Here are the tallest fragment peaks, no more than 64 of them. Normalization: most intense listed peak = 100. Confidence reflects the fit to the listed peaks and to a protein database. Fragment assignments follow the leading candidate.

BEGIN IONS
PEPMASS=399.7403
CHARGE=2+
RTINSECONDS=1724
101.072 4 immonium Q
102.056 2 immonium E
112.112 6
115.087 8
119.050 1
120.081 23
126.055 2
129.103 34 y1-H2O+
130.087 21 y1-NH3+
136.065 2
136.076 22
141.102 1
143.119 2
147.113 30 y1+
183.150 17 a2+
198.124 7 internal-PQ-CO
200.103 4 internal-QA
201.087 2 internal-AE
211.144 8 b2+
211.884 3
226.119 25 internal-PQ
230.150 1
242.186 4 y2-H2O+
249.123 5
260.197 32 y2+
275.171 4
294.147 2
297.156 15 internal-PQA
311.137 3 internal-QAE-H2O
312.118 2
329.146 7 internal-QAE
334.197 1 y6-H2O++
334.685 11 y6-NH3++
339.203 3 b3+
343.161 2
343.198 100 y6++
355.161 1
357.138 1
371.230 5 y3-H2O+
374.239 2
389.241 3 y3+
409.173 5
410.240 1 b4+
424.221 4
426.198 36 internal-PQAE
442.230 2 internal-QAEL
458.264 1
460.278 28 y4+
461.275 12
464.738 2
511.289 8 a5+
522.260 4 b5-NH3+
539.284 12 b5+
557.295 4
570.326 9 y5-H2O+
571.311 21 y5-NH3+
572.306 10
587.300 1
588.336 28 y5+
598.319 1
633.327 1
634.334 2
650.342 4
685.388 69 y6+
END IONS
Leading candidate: IPQAELK
ID confidence: 99%
Next best: -
PTMs: none
Molecular formula: C36H63N9O11
Precursor error: +1.7 ppm
Backbone bonds with an ion: 6 of 6
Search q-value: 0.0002
Stretches of unproven order: none

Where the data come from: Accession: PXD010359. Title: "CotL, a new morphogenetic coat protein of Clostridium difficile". Origin (species): Clostridioides difficile 630. Protein digestion was performed with trypsin. Instrument: Q Exactive HF; fragmentation: HCD.